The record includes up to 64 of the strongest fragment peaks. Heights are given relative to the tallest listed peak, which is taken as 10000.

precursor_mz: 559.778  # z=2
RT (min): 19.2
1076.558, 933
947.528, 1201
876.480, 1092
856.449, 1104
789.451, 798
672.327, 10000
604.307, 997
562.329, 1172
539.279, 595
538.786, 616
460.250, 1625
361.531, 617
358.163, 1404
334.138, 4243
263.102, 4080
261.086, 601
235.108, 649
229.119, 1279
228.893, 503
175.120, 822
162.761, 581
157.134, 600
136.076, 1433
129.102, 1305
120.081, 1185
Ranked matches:
#1 FDAIPDGEVR | 99%
Modified residues: none; Elemental formula: C49H75N13O17; Theoretical neutral mass: 1117.5404 Da; Intensity explained: 63%; Cleavages seen: 5 of 9; Protein match: (4Fe-4S)-binding protein (CPZ25_012140, A0A4P9CB53)
Fragment ions: 672.327: y6, 334.138: b3, 263.102: b2, 460.250: y4, 229.119: EV internal, 120.081: immonium F, 856.449: y8, 175.120: y1, 235.108: a2

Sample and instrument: This one is from Eubacterium maltosivorans. Recorded for this sample: material: cells; medium: basal medium with 2.5 g/L peptone and 2.5 g/L yeast extract; time: late exponential phase. The protease here was trypsin. Acquired on Orbitrap Exploris 480 with HCD.